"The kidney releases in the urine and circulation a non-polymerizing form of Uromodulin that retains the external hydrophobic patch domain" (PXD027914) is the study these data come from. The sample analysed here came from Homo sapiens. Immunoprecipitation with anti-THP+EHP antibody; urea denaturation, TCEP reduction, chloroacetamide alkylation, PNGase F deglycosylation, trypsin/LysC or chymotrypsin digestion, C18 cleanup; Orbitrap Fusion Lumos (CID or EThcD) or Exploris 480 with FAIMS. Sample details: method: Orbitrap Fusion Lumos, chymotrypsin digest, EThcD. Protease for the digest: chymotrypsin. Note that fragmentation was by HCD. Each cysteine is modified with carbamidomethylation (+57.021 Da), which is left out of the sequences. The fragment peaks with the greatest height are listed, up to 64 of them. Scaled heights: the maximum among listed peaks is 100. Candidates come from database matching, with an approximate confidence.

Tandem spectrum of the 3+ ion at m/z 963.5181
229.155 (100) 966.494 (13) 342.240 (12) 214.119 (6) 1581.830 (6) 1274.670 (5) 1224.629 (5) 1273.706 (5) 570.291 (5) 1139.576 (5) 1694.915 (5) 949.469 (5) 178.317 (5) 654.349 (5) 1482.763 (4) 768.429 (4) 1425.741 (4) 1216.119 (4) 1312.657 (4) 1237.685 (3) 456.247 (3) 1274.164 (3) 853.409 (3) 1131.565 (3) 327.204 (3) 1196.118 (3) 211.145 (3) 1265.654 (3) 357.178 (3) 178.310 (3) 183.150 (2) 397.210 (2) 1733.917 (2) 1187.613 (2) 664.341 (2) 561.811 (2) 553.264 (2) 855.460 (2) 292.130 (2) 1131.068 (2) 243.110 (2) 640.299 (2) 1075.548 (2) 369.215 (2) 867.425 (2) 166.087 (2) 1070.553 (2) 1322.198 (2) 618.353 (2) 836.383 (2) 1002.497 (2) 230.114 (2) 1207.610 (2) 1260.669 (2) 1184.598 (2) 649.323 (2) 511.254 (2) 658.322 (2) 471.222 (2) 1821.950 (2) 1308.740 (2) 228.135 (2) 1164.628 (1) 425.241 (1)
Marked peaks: 229.155 -> y2 +PL | 342.240 -> y3 +L | 214.119 -> b2 +VN | 327.204 -> b3 +I | 456.247 -> b4 +E | 570.291 -> b5 +N | 853.409 -> b8 +PEG | 966.494 -> b9 +I | 1733.917 -> b16 | 1075.548 -> b20^2 | 1139.576 -> b21^2 +Q | 1196.118 -> b22^2 +L | 1224.629 -> b23^2 +G | 1274.164 -> b24^2 +V | 211.145 -> y2-H2O | 1581.830 -> y15-NH3 | 855.460 -> y16-NH3^2 | 553.264 -> b5-NH3 | 836.383 -> b8-NH3 | 949.469 -> b9-NH3 | 1131.068 -> b21-NH3^2 | 1187.613 -> b22-NH3^2 | 1216.119 -> b23-NH3^2 | 1265.654 -> b24-NH3^2 | 1322.198 -> b25-NH3^2 | 228.135 -> int(NI) | 243.110 -> int(QN) | 357.178 -> int(NIE) | 397.210 -> int(PEGI) | 471.222 -> int(NIEN) | 1131.565 -> b21-NH3^2 13C | 1274.670 -> b24^2 13C
Hits: {"VNIENPEGIPVKQDSLSSQNQLGVLPL": 0.99}
Modified residues: none
Formula: C126H210N34O43
Precursor error: +1.2 ppm
Matched intensity: 73%
Backbone bonds with an ion: 13 of 26
From protein: Complement C3 (C3, P01024)
Residues: 165-191
Protein's organism: Homo sapiens
Peptide ends: one end was not made by the enzyme
Order not shown by the fragments: V1-N2, P6-G8, P10-L16, S17-N20, P26-L27